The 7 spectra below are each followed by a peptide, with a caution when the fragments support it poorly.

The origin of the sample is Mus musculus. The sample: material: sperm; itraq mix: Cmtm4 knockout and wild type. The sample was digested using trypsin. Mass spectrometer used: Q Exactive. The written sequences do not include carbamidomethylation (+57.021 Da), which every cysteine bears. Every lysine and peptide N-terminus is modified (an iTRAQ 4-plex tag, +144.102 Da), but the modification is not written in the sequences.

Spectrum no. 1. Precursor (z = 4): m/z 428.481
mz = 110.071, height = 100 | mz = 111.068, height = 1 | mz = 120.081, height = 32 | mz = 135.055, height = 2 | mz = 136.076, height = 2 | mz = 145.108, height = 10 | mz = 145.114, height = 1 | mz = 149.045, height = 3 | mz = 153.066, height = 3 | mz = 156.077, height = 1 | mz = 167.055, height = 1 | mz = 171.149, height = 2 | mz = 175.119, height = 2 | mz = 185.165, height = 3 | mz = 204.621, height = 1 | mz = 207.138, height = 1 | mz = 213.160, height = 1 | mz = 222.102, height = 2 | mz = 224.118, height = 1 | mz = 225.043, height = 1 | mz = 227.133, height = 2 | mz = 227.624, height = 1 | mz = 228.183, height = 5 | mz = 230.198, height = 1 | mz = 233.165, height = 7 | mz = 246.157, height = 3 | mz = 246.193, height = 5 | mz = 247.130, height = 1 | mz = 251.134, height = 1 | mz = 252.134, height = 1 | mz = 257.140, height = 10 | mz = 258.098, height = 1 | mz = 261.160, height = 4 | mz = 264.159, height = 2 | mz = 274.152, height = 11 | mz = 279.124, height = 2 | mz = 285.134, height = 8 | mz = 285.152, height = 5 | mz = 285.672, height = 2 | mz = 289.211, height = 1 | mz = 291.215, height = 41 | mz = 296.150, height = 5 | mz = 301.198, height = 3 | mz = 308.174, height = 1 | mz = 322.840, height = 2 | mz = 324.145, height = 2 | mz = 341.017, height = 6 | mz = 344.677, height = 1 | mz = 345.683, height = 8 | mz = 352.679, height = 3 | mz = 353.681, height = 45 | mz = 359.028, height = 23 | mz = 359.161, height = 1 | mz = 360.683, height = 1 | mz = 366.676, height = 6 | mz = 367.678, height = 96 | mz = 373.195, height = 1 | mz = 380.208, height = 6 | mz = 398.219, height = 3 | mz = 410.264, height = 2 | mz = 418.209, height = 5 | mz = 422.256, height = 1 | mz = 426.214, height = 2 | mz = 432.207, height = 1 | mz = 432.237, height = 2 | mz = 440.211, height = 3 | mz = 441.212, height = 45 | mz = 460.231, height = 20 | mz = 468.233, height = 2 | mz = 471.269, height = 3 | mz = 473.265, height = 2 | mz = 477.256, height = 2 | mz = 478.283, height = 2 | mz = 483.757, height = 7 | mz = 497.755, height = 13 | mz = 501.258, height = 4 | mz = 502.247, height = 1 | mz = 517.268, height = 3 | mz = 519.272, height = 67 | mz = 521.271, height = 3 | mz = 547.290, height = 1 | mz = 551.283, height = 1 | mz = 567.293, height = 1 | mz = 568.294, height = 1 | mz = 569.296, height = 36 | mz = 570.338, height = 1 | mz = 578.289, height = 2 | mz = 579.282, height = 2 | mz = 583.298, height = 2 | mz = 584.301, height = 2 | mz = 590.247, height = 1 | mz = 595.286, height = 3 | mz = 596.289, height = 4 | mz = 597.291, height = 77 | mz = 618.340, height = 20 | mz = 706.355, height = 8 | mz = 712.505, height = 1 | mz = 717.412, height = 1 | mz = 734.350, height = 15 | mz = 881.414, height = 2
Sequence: EWHHFLVVN[Ammonia-loss]MK, probability 90%
Elemental formula: C76[13C]6H119N19[15N]2O17S; Theoretical neutral mass: 1709.8956 Da; Neutral mass: 1709.895 Da
Fragment ions: 110.071 = imm H, 367.678 = b4++, 597.291 = b3, 519.272 = y3, 441.212 = b5++, 291.215 = y1, 569.296 = a3, 120.081 = imm F, 618.340 = y4, 460.231 = b2, 734.350 = b4, 497.755 = b6++, 274.152 = b1, 257.140 = HF-CO internal, 145.108 = tag ion, 706.355 = a4, 285.134 = HF internal, 233.165 = FL-CO internal, 296.150 = WH-CO internal, 501.258 = y3-H2O, 261.160 = FL internal, 246.157 = a1, 185.165 = LV-CO internal, 398.219 = b8+++, 881.414 = b5, 432.237 = a2, 324.145 = WH internal, 579.282 = b3-H2O, 502.247 = y3-NH3, 422.256 = y2, 717.412 = y5, 213.160 = LV internal, 547.290 = b7++, 432.207 = b5-H2O++

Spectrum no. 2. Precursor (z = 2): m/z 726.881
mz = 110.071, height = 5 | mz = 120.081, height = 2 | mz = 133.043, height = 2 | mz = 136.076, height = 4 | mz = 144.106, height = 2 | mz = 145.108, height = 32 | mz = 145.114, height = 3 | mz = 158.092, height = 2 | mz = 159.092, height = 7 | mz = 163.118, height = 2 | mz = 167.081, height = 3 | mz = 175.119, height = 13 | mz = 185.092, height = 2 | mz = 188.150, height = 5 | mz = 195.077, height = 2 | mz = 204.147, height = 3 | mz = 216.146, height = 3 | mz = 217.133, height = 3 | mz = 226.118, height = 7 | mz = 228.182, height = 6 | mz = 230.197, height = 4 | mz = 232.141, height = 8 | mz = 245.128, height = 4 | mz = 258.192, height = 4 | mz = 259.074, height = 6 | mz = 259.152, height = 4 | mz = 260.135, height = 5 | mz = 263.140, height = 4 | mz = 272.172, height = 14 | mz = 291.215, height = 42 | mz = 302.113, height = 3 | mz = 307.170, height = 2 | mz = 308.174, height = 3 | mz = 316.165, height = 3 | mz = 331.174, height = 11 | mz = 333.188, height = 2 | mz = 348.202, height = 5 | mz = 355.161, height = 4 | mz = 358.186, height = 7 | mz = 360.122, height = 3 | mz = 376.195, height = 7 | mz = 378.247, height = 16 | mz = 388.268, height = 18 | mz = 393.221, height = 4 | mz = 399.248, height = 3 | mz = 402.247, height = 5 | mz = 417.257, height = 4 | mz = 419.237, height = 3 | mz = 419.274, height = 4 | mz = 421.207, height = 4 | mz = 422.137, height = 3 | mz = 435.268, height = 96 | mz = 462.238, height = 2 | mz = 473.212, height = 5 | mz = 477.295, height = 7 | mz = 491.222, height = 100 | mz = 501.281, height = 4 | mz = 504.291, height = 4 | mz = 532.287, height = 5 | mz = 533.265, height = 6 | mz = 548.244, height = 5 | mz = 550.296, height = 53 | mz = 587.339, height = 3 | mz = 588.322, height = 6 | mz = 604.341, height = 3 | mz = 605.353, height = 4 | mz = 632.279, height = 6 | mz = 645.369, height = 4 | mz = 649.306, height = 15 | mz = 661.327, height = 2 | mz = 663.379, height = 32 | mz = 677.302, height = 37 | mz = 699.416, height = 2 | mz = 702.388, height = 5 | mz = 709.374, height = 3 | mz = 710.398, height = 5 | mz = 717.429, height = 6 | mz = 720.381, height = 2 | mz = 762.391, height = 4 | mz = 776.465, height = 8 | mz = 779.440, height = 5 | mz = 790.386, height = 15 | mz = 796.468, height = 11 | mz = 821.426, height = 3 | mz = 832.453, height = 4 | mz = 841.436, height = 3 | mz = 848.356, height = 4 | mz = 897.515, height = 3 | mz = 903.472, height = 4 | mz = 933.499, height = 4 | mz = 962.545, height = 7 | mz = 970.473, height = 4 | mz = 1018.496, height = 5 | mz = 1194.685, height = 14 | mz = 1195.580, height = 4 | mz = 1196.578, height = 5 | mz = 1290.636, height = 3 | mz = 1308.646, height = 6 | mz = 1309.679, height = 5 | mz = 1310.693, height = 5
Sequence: SGSDWILN[Deamidated]GSK, probability 99%
Elemental formula: C58[13C]6H101N15[15N]2O21; Theoretical neutral mass: 1451.7500 Da; Species: Mus musculus; Neutral mass: 1451.747 Da
Fragment ions: 491.222 = b4, 435.268 = y3, 550.296 = y4, 291.215 = y1, 677.302 = b5, 145.108 = tag ion, 663.379 = y5, 378.247 = y2, 649.306 = a5, 790.386 = b6, 232.141 = b1, 776.465 = y6, 358.186 = b3-H2O, 962.545 = y7, 376.195 = b3, 159.092 = imm W, 533.265 = y4-NH3, 1018.496 = b8, 532.287 = y4-H2O, 473.212 = b4-H2O, 348.202 = a3, 903.472 = b7, 417.257 = y3-H2O, 762.391 = a6, 645.369 = y5-H2O, 204.147 = a1, 302.113 = DW internal

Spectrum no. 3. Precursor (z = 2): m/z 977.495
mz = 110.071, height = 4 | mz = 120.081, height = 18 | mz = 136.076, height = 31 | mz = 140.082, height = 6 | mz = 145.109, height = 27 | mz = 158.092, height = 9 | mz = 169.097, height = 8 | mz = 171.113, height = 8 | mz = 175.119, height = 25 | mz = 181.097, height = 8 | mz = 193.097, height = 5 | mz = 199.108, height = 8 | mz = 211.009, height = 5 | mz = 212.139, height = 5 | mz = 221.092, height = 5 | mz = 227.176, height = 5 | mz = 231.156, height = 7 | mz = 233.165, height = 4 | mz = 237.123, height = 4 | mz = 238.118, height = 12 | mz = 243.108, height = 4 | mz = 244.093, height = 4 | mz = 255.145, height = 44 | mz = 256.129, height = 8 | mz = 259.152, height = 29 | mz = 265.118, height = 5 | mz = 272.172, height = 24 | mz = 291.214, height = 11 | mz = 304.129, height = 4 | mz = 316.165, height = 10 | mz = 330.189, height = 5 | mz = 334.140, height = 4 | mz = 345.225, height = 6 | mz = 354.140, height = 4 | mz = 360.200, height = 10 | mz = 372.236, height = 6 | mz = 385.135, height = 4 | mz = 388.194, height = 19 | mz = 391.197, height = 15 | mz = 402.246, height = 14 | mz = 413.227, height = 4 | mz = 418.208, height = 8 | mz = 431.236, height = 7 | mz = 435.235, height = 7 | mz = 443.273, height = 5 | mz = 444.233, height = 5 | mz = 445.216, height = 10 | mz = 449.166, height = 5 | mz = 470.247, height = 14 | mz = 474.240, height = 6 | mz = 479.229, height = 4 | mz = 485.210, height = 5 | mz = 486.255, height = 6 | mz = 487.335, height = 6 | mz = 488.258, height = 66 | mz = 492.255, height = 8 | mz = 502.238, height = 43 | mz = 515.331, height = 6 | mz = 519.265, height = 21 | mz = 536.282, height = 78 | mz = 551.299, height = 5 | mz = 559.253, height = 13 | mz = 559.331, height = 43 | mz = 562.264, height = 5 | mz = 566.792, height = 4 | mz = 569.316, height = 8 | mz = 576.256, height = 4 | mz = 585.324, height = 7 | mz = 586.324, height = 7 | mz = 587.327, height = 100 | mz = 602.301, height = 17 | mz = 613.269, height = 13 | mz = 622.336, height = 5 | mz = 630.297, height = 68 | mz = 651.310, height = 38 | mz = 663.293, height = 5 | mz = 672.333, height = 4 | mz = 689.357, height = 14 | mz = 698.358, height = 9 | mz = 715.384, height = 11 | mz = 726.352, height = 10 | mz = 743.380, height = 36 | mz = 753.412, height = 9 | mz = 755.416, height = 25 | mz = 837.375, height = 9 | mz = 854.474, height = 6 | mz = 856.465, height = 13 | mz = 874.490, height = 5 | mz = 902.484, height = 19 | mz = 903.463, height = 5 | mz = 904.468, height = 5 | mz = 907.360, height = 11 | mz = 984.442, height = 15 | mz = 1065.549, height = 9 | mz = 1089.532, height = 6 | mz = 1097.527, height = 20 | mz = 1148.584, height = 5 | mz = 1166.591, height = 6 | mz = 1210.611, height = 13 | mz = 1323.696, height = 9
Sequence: NENQLIIFADDTYPR with an M+1 precursor, probability 99%
Elemental formula: C84[13C]3H133N22[15N]O28; Theoretical neutral mass: 1951.9761 Da; Species: Mus musculus; Neutral mass: 1952.975 Da (M+1 peak)
Fragment ions: 536.282 = y4, 630.297 = b4, 255.145 = y2-NH3, 502.238 = b3, 651.310 = y5, 743.380 = b5, 136.076 = imm Y, 259.152 = b1, 145.109 = tag ion, 175.119 = y1, 272.172 = y2, 1097.527 = y9, 388.194 = b2, 120.081 = imm F, 602.301 = a4, 984.442 = y8, 613.269 = b4-NH3, 856.465 = b6, 1210.611 = y10, 715.384 = a5, 360.200 = a2, 726.352 = b5-NH3, 1323.696 = y11, 158.092 = y1-NH3, 837.375 = y7, 418.208 = y3-NH3, 435.235 = y3, 231.156 = a1, 474.240 = a3, 449.166 = FADD internal, 485.210 = b3-NH3, 265.118 = TY internal, 227.176 = LI internal, 244.093 = EN internal, 243.108 = NQ internal, 237.123 = TY-CO internal, 334.140 = FAD internal

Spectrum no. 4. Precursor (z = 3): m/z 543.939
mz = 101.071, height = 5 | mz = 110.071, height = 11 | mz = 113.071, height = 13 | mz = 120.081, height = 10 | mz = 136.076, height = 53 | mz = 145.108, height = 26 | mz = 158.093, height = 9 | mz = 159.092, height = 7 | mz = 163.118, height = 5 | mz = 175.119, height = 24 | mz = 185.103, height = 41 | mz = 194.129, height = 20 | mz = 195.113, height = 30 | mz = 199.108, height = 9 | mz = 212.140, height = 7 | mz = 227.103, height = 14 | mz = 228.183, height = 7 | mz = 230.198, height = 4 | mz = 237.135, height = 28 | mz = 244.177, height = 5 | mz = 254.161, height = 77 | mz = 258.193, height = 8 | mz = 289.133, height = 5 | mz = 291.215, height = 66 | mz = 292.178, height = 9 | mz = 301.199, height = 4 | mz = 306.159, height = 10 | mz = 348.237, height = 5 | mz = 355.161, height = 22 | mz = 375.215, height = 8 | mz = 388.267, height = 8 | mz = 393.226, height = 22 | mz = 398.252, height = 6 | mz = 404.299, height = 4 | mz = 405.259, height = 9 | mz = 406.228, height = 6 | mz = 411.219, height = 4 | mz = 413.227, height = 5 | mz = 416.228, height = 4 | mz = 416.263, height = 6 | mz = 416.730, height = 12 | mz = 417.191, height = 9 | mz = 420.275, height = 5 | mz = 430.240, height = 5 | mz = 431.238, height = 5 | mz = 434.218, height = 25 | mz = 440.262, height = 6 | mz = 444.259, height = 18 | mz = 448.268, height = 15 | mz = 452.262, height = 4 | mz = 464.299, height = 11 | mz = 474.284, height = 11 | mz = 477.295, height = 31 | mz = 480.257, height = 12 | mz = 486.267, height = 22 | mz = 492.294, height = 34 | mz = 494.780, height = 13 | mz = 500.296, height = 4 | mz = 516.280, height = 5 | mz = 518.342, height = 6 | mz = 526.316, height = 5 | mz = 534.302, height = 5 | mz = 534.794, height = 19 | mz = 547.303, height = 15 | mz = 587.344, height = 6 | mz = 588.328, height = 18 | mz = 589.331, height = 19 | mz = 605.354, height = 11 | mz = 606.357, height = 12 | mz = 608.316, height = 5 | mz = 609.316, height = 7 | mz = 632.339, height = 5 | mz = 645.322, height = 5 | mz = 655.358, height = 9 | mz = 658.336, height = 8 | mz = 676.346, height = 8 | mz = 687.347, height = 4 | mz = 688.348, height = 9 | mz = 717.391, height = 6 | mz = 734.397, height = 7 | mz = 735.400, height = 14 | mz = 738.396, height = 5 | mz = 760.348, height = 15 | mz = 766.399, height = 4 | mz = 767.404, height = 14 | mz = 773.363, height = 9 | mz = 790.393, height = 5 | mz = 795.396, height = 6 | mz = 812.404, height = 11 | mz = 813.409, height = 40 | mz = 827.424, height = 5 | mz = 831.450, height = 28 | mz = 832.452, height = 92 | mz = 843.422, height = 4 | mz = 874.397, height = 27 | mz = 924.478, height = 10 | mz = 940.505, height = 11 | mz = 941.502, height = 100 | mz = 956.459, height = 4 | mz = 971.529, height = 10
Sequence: FTVYTTN[Ammonia-loss]ELQMR, probability 60%; another sequence or form, probability 40%
Neutral mass: 1628.795 Da
Fragment ions: 136.076 = imm Y, 492.294 = b3, 145.108 = tag ion, 434.218 = y3, 175.119 = y1, 393.226 = b2, 547.303 = y4, 474.284 = b3-H2O, 464.299 = a3, 120.081 = imm F, 306.159 = y2, 773.363 = y6, 655.358 = b4, 417.191 = y3-NH3, 292.178 = b1, 158.093 = y1-NH3, 676.346 = y5, 658.336 = y5-H2O, 375.215 = b2-H2O, 101.071 = imm Q, 738.396 = b5-H2O, 289.133 = y2-NH3

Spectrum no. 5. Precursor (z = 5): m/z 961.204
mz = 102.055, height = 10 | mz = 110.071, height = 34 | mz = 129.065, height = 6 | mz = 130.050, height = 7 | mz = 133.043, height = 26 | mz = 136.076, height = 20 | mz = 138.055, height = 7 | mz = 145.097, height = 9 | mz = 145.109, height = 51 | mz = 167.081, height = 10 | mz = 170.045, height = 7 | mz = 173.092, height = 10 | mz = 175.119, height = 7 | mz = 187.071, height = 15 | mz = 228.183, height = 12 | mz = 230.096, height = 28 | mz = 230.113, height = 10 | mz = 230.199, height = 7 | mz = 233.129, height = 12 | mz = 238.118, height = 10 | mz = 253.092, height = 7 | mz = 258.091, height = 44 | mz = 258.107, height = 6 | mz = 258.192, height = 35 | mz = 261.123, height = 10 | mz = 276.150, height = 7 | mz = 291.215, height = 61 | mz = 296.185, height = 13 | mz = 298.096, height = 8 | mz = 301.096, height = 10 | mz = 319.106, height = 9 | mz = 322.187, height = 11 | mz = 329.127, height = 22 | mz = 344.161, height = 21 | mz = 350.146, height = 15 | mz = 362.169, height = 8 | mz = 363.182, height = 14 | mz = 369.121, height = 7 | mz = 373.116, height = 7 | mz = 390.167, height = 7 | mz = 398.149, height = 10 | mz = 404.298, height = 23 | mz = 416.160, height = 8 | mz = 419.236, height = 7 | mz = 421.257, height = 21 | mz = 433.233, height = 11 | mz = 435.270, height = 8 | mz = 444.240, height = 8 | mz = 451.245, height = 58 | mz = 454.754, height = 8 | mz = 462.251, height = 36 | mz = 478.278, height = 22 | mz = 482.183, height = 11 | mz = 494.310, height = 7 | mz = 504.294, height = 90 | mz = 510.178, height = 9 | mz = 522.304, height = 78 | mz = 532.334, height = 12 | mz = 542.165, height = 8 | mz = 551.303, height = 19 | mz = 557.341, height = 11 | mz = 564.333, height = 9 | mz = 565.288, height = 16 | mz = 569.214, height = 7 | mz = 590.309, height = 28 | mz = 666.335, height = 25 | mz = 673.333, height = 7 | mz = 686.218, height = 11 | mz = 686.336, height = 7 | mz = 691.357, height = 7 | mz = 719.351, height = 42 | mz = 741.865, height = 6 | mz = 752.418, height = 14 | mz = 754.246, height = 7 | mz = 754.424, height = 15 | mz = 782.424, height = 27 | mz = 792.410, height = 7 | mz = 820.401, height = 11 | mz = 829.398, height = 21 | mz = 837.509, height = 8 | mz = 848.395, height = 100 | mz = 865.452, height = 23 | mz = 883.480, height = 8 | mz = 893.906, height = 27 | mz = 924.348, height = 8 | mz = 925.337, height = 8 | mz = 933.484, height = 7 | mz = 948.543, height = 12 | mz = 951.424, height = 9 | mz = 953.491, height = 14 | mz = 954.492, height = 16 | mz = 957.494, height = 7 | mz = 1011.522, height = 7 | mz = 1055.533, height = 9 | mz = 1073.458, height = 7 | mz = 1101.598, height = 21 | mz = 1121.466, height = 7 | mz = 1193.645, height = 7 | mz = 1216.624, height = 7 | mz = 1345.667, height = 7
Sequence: LYTPYTAGEPCASCPDHCEDGLCTN[Deamidated]SCGHEDKYTNCK with an M+1 precursor, probability 85%; another sequence or form, probability 15%
Elemental formula: C189[13C]9H298N53[15N]3O71S6; Theoretical neutral mass: 4799.9967 Da; Species: Mus musculus; Neutral mass: 4800.984 Da (M+1 peak)
Fragment ions: 504.294 = b3-H2O, 522.304 = b3, 291.215 = y1, 451.245 = y2, 145.109 = tag ion, 258.192 = b1, 110.071 = imm H, 893.906 = y12++, 782.424 = b5, 133.043 = imm C(cam), 666.335 = y4, 865.452 = b6-H2O, 329.127 = PCA internal, 1101.598 = y6, 344.161 = YTP-H2O internal, 421.257 = b2, 829.398 = y5, 136.076 = imm Y, 551.303 = y6++, 565.288 = y3, 754.424 = a5, 350.146 = PDH internal, 433.233 = y2-H2O, 301.096 = CAS-H2O internal, 230.113 = TAG internal, 102.055 = imm E, 510.178 = CPDH internal, 951.424 = y13++, 319.106 = CAS internal, 542.165 = DHCE internal, 362.169 = YTP internal, 416.160 = PCAS internal, 1073.458 = y15-NH3++, 230.199 = a1, 373.116 = CPD internal, 1011.522 = b8, 673.333 = y8++, 754.246 = PDHCED internal, 1216.624 = y7, 1345.667 = y8, 494.310 = a3, 258.107 = AGE internal, 741.865 = y9++

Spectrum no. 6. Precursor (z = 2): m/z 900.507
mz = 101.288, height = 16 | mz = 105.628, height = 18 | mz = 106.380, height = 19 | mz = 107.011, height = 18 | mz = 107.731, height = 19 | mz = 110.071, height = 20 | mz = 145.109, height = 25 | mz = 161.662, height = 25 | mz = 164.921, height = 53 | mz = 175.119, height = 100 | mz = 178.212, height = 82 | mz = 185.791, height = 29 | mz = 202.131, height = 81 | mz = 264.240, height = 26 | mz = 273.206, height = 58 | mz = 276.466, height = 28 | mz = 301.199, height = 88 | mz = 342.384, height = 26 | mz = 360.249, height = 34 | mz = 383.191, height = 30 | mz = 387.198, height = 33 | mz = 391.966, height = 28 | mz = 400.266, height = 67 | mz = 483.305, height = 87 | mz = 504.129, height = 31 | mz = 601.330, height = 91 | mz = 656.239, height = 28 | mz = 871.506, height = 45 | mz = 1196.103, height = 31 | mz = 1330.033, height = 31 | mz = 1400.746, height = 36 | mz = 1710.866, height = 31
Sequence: GVVTIEQIVDTLPDR with an M+1 precursor, probability 99%
Elemental formula: C76[13C]3H135N20[15N]O26; Theoretical neutral mass: 1797.9958 Da; Species: Mus musculus; Neutral mass: 1798.999 Da (M+1 peak)
Fragment ions: 175.119 = y1, 601.330 = y5, 301.199 = b2, 483.305 = b4-H2O, 202.131 = b1, 400.266 = b3, 273.206 = a2, 871.506 = b7, 387.198 = y3, 145.109 = tag ion

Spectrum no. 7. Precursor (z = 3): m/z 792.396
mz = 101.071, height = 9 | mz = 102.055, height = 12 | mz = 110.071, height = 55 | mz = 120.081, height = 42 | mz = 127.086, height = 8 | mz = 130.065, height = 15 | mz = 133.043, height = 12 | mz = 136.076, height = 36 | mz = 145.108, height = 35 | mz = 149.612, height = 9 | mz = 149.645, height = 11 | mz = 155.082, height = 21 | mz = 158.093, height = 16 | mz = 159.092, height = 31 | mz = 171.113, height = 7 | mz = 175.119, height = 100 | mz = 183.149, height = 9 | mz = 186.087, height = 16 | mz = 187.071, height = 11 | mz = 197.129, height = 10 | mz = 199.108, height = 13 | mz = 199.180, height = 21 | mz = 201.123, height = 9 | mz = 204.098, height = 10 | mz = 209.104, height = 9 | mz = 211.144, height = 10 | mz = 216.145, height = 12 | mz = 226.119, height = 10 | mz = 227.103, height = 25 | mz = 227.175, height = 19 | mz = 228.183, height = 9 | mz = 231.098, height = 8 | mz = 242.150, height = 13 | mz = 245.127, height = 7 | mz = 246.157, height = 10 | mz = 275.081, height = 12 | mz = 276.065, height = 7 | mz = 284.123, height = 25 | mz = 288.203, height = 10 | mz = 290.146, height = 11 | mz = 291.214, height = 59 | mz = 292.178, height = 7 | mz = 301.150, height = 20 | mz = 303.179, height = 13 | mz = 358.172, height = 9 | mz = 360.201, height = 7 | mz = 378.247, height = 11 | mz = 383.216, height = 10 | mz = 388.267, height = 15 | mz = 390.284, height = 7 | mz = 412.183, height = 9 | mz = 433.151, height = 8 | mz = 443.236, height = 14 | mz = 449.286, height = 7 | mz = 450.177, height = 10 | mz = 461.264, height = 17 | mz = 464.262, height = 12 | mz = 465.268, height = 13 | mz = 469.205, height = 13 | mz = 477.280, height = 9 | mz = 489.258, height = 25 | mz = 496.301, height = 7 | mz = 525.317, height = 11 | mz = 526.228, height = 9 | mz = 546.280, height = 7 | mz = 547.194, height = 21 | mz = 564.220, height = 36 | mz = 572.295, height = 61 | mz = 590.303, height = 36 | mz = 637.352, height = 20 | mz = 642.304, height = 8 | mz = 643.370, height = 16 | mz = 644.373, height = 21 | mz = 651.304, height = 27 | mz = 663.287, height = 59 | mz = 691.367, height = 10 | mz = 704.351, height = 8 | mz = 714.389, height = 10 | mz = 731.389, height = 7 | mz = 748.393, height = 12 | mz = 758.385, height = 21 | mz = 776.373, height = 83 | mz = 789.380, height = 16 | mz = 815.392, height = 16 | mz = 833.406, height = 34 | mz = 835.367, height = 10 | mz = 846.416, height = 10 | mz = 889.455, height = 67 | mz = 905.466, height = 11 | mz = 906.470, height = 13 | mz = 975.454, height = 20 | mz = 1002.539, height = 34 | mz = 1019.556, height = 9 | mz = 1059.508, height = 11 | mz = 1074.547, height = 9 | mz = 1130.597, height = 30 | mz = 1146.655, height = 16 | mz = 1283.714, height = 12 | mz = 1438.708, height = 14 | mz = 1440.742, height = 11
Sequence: ASWTWGPEGQGAILLVNCDR with an M+1 precursor, probability 99%
Elemental formula: C102[13C]3H160N29[15N]O31S; Theoretical neutral mass: 2373.1657 Da; Species: Mus musculus; Neutral mass: 2374.166 Da (M+1 peak)
Fragment ions: 175.119 = y1, 889.455 = y7, 572.295 = b4-H2O, 663.287 = y5, 590.303 = b4, 564.220 = y4, 145.108 = tag ion, 1002.539 = y8, 833.406 = b6, 159.092 = imm W, 1130.597 = y10, 227.103 = PE internal, 489.258 = b3, 284.123 = GPE internal, 155.082 = GP internal, 547.194 = y4-NH3, 199.180 = IL-CO internal, 227.175 = IL internal, 461.264 = a3, 815.392 = b6-H2O, 158.093 = y1-NH3, 186.087 = GQ internal, 242.150 = GAI internal, 303.179 = b2, 469.205 = PEGQG internal, 199.108 = PE-CO internal, 133.043 = imm C(cam), 275.081 = NC internal, 216.145 = b1, 102.055 = imm E, 290.146 = y2, 1059.508 = b8, 187.071 = EG internal, 450.177 = y3, 412.183 = PEGQ internal, 101.071 = imm Q, 433.151 = y3-NH3, 127.086 = GP-CO internal, 276.065 = CD internal